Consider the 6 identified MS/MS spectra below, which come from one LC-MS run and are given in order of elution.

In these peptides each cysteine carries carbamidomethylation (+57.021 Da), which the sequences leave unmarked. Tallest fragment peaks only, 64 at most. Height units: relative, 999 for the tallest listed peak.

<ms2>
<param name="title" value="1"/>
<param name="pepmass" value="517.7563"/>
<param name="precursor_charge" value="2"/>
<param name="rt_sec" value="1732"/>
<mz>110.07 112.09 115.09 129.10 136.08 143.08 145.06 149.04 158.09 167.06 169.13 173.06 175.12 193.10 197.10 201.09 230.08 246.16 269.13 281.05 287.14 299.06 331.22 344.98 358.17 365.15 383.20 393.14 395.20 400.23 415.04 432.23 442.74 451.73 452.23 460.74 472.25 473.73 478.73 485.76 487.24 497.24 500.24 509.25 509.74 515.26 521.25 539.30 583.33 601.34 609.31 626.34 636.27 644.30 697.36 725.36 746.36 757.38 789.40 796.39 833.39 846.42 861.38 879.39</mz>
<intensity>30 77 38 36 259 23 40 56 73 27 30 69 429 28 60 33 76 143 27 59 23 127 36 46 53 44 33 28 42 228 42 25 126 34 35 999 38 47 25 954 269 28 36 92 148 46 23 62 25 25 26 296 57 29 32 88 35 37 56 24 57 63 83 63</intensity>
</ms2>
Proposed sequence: GRIEGM(+15.99)EAR
Certainty: highly likely, 90%
Elemental formula: C40H71N15O15S | Precursor error: +0.5 ppm | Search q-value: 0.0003
Interpreted peaks: p-CH4SO++ (485.76) | y1+ (175.12) | y2+ (246.16) | p-NH3++ (509.25) | b7-CH4SO+ (725.36) | immonium R-NH3 (112.09) | y1-NH3+ (158.09) | b2-NH3+ (197.10) | y3-NH3+ (358.17) | y5-CH4SO+ (515.26) | y7-CH4SO+ (757.38) | y6-CH4SO+ (644.30) | b8-CH4SO+ (796.39)

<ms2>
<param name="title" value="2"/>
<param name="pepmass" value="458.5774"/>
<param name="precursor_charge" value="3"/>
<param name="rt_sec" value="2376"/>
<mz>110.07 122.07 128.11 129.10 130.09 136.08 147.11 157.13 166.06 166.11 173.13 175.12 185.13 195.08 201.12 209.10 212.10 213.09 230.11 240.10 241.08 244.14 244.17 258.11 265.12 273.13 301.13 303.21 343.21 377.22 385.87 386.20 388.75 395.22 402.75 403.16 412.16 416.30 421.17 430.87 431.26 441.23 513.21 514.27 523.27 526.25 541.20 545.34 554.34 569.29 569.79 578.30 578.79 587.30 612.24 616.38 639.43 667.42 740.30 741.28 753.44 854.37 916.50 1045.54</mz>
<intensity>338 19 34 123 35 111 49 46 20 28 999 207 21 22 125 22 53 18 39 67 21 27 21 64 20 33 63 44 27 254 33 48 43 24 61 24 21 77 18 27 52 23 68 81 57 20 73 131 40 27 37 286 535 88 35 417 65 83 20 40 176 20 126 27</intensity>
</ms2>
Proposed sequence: SLQEYHAEIKR
Certainty: almost certain, 99%
Elemental formula: C60H96N18O19 | Precursor error: +0.3 ppm | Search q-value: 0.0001
Interpreted peaks: a2+ (173.13) | y9-NH3++ (578.79) | y5+ (616.38) | immonium H (110.07) | y9-H2O++ (578.30) | y6++ (377.22) | y1+ (175.12) | y6+ (753.44) | y4+ (545.34) | y7+ (916.50) | b2+ (201.12) | immonium Y (136.08) | y9++ (587.30) | y8-H2O++ (514.27) | y3+ (416.30) | int QE-H2O (240.10) | int QE (258.11) | int YH (301.13) | y8++ (523.27) | y2+ (303.21) | int QE-CO (230.11) | int YH-CO (273.13) | y8+ (1045.54) | int QEY-H2O (403.16) | int HA (209.10) | int QEY (421.17)

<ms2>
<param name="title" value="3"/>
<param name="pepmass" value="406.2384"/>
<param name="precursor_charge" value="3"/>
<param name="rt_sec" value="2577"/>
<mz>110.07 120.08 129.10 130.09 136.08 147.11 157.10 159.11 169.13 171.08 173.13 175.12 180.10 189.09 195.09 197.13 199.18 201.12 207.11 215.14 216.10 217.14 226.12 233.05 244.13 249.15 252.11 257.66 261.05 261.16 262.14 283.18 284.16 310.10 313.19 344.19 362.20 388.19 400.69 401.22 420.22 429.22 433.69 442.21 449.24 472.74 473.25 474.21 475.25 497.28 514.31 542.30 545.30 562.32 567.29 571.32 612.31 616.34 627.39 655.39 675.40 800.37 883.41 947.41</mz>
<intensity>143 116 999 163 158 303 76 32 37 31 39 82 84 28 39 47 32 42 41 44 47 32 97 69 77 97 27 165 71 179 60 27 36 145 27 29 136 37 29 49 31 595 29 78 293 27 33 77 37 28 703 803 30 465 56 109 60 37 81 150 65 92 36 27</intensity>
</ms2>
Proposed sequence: GRTNIILSTNK
Certainty: almost certain, 99%
Elemental formula: C51H93N17O17 | Precursor error: -0.1 ppm | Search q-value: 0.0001
Interpreted peaks: y1-H2O+ (129.10) | b5+ (542.30) | a5+ (514.31) | b4+ (429.22) | y5+ (562.32) | y1+ (147.11) | y4+ (449.24) | y2+ (261.16) | y1-NH3+ (130.09) | b6+ (655.39) | y3+ (362.20) | a6+ (627.39) | y2-NH3+ (244.13) | y6+ (675.40) | a4+ (401.22) | int TN (216.10) | int LS (201.12) | int LS-CO (173.13) | int ST-H2O (171.08) | y3-H2O+ (344.19) | int ST (189.09)
Further peaks fit a co-eluting peptide: GVIM(+15.99)GMHNVDK (3+, m/z 406.20): b2+ (157.10) | y2+ (262.14) | y4+ (475.25) | y5+ (612.31) | y7+ (800.37) | y8+ (947.41)

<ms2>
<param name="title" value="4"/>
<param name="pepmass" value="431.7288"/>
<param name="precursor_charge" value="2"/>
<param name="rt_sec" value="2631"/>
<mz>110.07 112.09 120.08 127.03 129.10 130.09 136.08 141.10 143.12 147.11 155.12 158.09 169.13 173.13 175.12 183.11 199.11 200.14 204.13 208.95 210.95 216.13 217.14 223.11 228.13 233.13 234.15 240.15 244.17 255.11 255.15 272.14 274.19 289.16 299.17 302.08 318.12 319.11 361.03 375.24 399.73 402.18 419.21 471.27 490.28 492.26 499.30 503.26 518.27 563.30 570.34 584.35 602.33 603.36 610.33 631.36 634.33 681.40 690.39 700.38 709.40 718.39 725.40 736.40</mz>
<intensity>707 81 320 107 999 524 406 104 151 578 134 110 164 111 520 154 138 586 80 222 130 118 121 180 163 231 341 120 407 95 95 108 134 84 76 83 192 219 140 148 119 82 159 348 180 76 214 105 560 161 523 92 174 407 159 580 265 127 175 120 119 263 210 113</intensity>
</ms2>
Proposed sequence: M(+15.99)LVMQPK
Certainty: highly likely, 90%
Elemental formula: C37H67N9O10S2 | Precursor error: -2.5 ppm | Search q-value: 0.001
Interpreted peaks: y1-H2O+ (129.10) | y1+ (147.11) | y1-NH3+ (130.09) | y2+ (244.17) | a2+ (233.13) | y5+ (602.33) | p-CH4SO++ (399.73) | y4+ (503.26)

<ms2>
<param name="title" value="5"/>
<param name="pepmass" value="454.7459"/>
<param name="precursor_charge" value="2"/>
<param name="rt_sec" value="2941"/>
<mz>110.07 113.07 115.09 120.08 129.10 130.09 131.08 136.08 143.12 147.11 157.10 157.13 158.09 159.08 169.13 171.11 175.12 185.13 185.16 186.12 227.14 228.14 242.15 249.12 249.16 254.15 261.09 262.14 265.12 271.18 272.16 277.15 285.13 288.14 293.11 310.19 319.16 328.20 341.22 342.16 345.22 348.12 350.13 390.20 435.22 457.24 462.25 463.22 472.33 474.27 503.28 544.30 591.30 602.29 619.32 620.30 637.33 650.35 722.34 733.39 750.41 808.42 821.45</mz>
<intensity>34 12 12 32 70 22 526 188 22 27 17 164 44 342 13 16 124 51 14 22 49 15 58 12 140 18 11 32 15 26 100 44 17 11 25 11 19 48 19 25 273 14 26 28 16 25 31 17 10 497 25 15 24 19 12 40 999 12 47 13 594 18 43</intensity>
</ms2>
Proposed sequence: SALYEGIR
Certainty: almost certain, 99%
Elemental formula: C40H65N11O13 | Precursor error: +1.0 ppm | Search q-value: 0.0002
Interpreted peaks: y5+ (637.33) | y6+ (750.41) | a2+ (131.08) | y4+ (474.27) | b2+ (159.08) | y3+ (345.22) | immonium Y (136.08) | int AL-CO (157.13) | int LY-CO (249.16) | y1+ (175.12) | b3+ (272.16) | int AL (185.13) | y3-NH3+ (328.20) | y1-NH3+ (158.09) | int LY (277.15) | y7+ (821.45) | y5-NH3+ (620.30) | int YEG (350.13) | y2-NH3+ (271.18) | y4-NH3+ (457.24) | int YE (293.11) | int GI-CO (143.12) | b3-H2O+ (254.15) | int LYEG (463.22) | b4+ (435.22) | int GI (171.11) | int YE-CO (265.12) | y6-NH3+ (733.39) | y5-H2O+ (619.32)

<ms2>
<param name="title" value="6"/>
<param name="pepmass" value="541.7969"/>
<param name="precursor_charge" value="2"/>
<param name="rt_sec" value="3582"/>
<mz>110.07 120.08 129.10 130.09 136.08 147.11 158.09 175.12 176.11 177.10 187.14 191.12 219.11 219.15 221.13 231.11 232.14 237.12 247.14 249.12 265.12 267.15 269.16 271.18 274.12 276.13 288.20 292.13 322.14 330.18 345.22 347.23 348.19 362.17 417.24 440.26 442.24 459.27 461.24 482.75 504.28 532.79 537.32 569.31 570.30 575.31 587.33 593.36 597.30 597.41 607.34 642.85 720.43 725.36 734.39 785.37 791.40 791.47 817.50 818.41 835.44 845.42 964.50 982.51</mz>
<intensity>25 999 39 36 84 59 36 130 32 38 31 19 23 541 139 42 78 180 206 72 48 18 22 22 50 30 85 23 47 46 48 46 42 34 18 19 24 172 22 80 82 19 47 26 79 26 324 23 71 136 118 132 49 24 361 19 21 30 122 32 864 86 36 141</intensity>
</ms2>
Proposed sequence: VFTFQNLGR as its M+1 isotope
Certainty: highly likely, 90%
Elemental formula: C50H76N14O13
Interpreted peaks: immonium F (120.08) | y7+ (835.44) | a2+ (219.15) | y6+ (734.39) | y5+ (587.33) | b2+ (247.14) | y4+ (459.27) | y8+ (982.51) | int FT-CO (221.13) | y1+ (175.12) | y8-H2O++ (482.75) | y5-NH3+ (570.30) | y2+ (232.14) | int FT (249.12) | y3+ (345.22) | b3-H2O+ (330.18) | int FT-H2O (231.11) | b3+ (348.19) | y1-NH3+ (158.09) | y8-H2O+ (964.50) | y7-NH3+ (818.41) | int FQ (276.13) | y4-NH3+ (442.24)

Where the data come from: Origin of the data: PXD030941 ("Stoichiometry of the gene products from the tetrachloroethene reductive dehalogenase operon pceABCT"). Derived from Dehalobacter restrictus. Digested with trypsin. MS instrument: Orbitrap Exploris 480 | fragmentation: HCD.